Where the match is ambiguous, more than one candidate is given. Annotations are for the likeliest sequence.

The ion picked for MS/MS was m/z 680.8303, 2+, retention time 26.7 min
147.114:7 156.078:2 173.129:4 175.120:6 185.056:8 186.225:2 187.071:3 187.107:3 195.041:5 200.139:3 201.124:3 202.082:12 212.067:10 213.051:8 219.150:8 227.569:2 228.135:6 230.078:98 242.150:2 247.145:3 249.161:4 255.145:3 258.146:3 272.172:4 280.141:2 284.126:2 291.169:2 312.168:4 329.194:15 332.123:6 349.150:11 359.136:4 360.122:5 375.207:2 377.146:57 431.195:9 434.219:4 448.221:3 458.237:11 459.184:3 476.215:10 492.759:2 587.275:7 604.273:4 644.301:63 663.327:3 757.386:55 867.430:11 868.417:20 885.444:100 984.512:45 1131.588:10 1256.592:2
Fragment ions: 175.120 -> y1+, 187.071 -> GE internal, 200.139 -> VQ-CO internal, 202.082 -> a2+, 212.067 -> b2-H2O+, 213.051 -> b2-NH3+, 219.150 -> FV-CO internal, 228.135 -> VQ internal, 230.078 -> b2+, 242.150 -> QL internal, 247.145 -> FV internal, 255.145 -> y2-NH3+, 272.172 -> y2+, 284.126 -> EGP internal, 312.168 -> y3-NH3+, 329.194 -> y3+, 349.150 -> a3+, 359.136 -> b3-H2O+, 360.122 -> b3-NH3+, 377.146 -> b3+, 434.219 -> y8-H2O++, 448.221 -> a4+, 458.237 -> y4+, 459.184 -> b4-NH3+, 476.215 -> b4+, 492.759 -> y9++, 587.275 -> y5+, 604.273 -> b5+, 644.301 -> y6+, 757.386 -> y7+, 867.430 -> y8-H2O+, 868.417 -> y8-NH3+, 885.444 -> y8+, 984.512 -> y9+, 1131.588 -> y10+
Best hit: DNFVQLGEEGPR
Chance of being right: 99%
Elemental formula: C58H89N17O21 | Calculated monoisotopic mass: 1359.6419 Da | Intensity explained: 90% | Observed mass: 1359.646 Da

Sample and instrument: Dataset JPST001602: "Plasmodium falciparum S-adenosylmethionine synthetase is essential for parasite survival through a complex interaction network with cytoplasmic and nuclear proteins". Recorded for this sample: organism: Plasmodium falciparum; strain: NF54; extract: streptavidin pull-down of biotinylated proteins; method: nanoLC-MS/MS Orbitrap Exploris 480 DDA positive mode. Enzymatic digestion was performed using trypsin. Precursor fragmentation: HCD.